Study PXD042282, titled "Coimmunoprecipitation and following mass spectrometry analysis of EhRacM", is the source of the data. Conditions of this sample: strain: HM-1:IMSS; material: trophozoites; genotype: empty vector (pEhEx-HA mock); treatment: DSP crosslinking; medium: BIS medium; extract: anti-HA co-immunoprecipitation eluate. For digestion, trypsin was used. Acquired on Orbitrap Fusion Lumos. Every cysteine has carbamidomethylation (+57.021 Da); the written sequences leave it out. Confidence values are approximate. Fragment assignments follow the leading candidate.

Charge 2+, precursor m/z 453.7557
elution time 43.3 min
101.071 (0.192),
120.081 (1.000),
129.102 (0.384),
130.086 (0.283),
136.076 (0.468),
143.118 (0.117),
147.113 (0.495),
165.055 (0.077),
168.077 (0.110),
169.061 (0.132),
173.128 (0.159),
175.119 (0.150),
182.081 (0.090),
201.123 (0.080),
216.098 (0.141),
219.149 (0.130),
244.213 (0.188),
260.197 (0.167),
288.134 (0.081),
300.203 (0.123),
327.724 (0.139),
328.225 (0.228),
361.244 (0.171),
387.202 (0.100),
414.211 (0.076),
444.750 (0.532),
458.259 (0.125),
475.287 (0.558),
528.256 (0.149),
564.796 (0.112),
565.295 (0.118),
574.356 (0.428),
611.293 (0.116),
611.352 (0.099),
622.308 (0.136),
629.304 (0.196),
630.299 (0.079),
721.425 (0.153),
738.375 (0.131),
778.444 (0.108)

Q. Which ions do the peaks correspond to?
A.
120.081  F immonium
475.287  y4
444.750  precursor-18(2+)
147.113  y1
574.356  y5
129.102  y1-18
130.086  y1-17
629.304  b6-18
101.071  a1
361.244  y3
260.197  y2
721.425  y6
528.256  b5-18
216.098  internal-NT
169.061  b2-17
458.259  y4-17
168.077  b2-18
778.444  y7
414.211  b4-18

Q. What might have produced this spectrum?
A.
1) QGFVNTLK 99%

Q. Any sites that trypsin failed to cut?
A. It has none.

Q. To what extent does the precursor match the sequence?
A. Error -0.2 ppm vs. calculated m/z 453.7558.